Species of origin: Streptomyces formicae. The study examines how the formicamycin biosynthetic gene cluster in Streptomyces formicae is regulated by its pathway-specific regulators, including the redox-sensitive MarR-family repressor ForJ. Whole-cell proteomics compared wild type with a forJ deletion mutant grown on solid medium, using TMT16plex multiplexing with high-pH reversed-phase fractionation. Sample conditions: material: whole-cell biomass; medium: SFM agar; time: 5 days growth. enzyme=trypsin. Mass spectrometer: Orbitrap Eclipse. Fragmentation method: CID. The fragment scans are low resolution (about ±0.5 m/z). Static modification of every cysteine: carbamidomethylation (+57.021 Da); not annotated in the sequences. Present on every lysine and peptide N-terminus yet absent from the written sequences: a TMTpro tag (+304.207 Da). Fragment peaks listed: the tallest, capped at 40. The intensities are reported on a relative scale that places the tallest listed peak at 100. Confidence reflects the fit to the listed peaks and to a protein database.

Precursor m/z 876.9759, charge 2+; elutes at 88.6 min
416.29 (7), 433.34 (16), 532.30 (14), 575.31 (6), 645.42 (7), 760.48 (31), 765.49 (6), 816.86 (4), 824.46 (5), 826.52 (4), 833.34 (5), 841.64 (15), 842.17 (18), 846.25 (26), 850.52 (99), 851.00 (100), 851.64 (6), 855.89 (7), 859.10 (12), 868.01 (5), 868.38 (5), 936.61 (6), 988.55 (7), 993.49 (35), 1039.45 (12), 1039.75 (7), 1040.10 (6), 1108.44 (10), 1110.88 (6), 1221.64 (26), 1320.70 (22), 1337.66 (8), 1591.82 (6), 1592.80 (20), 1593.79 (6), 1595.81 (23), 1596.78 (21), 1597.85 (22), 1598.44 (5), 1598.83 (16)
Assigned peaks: {"993.49": "y9", "760.48": "b4", "1221.64": "y11", "1320.70": "y12", "433.34": "b1", "532.30": "b2", "1108.44": "y10", "1337.66": "b9", "645.42": "b3", "416.29": "y4", "988.55": "b6", "765.49": "y7", "868.01": "prec-H2O(2+)"}
Peptide: QVLDDIGYELAGR
Estimated confidence: 99%
Monoisotopic mass: 1751.9379 Da
Precursor error: -0.3 ppm
Cleavages seen: 6 of 12
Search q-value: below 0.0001
Organism: Streptomyces formicae
Neutral mass: 1751.937 Da
Residues the ladder does not order: D5-I6, G7-E9, L10-R13